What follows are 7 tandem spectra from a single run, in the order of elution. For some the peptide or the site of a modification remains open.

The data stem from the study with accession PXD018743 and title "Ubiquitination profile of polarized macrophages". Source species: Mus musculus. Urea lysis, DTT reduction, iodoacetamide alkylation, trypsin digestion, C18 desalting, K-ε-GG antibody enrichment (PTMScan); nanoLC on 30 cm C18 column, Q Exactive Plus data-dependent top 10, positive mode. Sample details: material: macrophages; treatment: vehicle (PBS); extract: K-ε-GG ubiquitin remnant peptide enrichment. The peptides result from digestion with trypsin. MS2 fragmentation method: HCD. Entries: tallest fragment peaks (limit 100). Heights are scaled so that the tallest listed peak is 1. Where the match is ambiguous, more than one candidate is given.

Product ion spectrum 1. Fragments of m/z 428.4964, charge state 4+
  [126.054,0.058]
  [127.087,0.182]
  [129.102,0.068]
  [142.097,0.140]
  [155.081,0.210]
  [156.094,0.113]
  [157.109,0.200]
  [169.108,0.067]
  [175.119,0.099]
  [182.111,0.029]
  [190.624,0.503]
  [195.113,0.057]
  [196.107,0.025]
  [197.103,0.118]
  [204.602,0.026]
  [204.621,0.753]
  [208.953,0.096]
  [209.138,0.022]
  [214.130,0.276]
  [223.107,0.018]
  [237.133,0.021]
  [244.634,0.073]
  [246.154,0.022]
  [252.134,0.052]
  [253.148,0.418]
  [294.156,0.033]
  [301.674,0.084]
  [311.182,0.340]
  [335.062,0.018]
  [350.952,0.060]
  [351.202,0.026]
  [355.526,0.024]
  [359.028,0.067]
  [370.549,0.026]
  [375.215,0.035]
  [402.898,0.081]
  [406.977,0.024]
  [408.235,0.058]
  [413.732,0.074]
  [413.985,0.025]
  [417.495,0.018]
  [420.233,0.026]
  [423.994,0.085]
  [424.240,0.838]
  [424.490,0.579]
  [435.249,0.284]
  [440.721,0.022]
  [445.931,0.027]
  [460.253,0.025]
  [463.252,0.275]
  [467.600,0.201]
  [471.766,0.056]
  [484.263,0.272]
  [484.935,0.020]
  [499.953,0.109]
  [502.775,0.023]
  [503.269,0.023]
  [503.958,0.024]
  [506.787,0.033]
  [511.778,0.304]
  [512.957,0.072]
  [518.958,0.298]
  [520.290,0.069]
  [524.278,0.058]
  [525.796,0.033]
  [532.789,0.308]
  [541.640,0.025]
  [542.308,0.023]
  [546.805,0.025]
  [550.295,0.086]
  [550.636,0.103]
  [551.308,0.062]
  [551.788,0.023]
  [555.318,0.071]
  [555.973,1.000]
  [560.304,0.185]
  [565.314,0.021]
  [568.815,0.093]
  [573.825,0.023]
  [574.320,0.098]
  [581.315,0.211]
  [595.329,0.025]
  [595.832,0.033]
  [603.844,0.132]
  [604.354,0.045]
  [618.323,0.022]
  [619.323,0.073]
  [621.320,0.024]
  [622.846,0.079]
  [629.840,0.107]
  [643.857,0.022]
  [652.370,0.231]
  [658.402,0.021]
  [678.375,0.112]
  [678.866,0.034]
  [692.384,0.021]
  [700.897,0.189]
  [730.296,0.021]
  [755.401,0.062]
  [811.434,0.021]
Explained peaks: no assignments
Putative IDs: not identified

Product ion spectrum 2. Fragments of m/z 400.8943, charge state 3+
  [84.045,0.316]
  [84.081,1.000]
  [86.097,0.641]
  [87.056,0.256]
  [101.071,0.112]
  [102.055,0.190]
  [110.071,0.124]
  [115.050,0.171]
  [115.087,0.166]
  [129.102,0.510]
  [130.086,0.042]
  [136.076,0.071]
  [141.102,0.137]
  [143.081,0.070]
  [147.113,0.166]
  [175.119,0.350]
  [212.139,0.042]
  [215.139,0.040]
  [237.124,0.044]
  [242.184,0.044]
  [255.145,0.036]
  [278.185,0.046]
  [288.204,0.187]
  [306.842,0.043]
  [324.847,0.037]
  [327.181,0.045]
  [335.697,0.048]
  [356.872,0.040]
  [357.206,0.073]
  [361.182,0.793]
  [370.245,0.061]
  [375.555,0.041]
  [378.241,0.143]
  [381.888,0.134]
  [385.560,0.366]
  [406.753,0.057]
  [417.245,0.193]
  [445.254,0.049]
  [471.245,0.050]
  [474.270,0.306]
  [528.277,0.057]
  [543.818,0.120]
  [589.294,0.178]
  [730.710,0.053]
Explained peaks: 175.119 = y1, 361.182 = y3, 474.270 = y4, 589.294 = y5, 242.184 = b2, 370.245 = b3, 471.245 = y7-18^2+, 528.277 = y8-17^2+, 84.045 = E-18 immonium, 84.081 = K-17 immonium, 86.097 = L/I immonium, 101.071 = Q immonium, 102.055 = E immonium
Putative IDs:
#1 KLQK[GG]DLGER [fairly high]
Monoisotopic mass: 1199.6622 Da
Error: -1.0 ppm
From protein: Mediator of RNA polymerase II transcription subunit 12 (Med12, A2AGH6)
Stretches of unproven order: K1-L2, G7-E8

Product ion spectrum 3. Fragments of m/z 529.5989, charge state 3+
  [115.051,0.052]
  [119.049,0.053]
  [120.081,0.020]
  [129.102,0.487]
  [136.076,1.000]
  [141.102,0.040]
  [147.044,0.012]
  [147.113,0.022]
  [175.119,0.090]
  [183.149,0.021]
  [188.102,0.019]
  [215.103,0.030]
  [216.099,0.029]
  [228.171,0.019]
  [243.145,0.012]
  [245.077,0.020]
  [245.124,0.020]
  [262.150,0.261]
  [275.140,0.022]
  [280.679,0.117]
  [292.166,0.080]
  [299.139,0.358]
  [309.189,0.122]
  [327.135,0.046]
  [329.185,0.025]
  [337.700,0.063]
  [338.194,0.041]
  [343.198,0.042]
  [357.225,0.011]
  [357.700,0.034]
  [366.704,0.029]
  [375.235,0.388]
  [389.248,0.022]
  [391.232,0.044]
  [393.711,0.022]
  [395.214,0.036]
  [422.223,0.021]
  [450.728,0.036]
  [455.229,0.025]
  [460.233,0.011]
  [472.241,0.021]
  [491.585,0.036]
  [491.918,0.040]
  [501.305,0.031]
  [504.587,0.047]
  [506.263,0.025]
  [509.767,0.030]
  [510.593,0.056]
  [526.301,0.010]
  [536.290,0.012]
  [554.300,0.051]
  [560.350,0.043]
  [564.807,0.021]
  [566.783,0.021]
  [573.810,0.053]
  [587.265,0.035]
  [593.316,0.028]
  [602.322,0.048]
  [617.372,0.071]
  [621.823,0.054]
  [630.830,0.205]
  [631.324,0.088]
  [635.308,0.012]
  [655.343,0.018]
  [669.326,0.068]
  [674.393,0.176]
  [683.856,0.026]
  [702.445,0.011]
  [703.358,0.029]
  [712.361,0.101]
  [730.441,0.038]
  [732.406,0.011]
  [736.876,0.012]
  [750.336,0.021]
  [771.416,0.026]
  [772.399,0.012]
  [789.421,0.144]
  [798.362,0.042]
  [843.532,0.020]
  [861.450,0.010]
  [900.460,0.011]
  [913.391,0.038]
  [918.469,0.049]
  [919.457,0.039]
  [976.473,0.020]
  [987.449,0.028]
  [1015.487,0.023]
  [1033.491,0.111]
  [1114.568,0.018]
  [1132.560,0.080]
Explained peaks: no assignments
Putative IDs: unassigned

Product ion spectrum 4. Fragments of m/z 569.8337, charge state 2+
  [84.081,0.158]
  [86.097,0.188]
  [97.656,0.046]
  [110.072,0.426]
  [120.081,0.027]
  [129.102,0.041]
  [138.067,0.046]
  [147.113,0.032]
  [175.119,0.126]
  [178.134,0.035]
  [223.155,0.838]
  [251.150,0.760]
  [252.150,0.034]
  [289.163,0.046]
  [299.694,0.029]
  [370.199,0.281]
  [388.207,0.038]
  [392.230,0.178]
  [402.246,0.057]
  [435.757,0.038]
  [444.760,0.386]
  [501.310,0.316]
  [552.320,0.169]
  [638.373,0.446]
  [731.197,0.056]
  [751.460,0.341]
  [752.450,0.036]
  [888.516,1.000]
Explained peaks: no assignments
Putative IDs: unidentified

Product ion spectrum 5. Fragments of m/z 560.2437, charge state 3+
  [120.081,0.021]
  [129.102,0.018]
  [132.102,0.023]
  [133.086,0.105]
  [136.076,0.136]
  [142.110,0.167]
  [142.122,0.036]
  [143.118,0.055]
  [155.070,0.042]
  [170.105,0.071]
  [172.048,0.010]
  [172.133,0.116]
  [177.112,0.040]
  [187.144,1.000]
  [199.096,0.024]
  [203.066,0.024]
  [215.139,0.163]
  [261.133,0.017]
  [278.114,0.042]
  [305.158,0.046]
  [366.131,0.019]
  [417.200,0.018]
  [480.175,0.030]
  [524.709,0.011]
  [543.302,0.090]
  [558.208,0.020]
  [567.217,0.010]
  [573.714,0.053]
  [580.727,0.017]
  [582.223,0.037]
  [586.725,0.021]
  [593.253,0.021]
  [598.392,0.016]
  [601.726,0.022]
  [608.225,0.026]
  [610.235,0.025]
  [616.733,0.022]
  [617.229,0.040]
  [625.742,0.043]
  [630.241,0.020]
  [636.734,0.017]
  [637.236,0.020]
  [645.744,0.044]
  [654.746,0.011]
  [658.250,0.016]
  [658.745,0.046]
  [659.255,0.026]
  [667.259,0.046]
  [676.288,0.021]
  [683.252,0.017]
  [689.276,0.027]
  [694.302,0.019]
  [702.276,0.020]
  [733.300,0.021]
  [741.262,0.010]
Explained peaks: no assignments
Putative IDs: none found

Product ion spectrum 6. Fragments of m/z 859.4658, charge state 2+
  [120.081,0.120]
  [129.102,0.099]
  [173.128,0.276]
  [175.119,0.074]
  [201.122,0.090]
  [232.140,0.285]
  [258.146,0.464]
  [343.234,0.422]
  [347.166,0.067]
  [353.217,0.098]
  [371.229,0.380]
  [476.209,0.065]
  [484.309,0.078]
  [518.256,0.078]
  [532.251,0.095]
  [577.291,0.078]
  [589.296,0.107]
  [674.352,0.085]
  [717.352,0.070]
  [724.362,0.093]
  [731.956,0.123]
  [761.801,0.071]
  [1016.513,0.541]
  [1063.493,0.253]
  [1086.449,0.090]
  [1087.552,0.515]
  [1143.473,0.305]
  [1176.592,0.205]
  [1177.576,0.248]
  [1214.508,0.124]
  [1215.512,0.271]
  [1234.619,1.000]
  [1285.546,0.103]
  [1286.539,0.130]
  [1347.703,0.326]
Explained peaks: no assignments
Putative IDs: unknown

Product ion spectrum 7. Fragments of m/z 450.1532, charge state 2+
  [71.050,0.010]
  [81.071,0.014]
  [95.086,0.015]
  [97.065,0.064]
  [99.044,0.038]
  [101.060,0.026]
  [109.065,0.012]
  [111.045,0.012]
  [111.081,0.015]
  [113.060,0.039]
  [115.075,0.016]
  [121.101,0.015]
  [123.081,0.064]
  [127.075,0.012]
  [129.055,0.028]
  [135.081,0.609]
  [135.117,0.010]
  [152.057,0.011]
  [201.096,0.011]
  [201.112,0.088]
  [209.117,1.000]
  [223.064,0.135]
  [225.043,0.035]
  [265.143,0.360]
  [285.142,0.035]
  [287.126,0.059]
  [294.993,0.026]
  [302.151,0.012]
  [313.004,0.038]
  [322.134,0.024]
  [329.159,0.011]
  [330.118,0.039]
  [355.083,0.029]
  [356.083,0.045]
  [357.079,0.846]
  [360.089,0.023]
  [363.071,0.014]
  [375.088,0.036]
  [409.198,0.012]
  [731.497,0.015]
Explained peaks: no assignments
Putative IDs: unassigned